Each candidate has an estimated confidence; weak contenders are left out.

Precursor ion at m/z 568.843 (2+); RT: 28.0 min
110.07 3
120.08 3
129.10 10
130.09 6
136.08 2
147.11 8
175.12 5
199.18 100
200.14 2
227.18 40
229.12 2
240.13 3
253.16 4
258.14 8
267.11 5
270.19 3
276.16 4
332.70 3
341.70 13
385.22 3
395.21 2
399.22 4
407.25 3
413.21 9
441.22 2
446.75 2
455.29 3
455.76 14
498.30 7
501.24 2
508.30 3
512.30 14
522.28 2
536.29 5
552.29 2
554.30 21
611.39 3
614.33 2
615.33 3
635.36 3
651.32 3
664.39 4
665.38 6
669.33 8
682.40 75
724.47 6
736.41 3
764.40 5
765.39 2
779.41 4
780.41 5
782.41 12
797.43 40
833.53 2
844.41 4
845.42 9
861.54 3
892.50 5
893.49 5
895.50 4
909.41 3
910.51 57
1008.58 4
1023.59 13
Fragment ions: y1 = 147.11, y2 = 276.16, y3 = 413.21, y5 = 682.40, y5²⁺ = 341.70, y6 = 797.43, y6²⁺ = 399.22, y7 = 910.51, y7²⁺ = 455.76, y8 = 1023.59, y8²⁺ = 512.30, b2 = 227.18, b4 = 455.29, b6 = 724.47, b7 = 861.54, y1-H2O = 129.10, y1-NH3 = 130.09, y2-H2O = 258.14, y3-H2O = 395.21, y4-NH3 = 552.29, y5-H2O = 664.39, y5-NH3 = 665.38, y5-H2O²⁺ = 332.70, y6-H2O = 779.41, y6-NH3 = 780.41, y7-H2O = 892.50, y7-H2O²⁺ = 446.75, a2 = 199.18, a7 = 833.53, internal-LD = 229.12, internal-HE = 267.11, internal-IR = 270.19, internal-DIR = 385.22, internal-IRH = 407.25, internal-LDIR = 498.30, internal-DIRH = 522.28, internal-IRHE = 536.29, imm H = 110.07
Proposed sequence: LLLDIRHEK
Probability correct: 99%
Close rivals: none
Monoisotopic mass: 1135.6713 Da
Backbone bonds with an ion: 7 of 8
Precursor neutral mass: 1135.671 Da
Residues the ladder does not order: I5-R6

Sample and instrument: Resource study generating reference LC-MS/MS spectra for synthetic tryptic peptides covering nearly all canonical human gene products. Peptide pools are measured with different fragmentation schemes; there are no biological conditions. The sample: run type: standard. Peptide fragmentation: HCD. Source: synthetic peptides.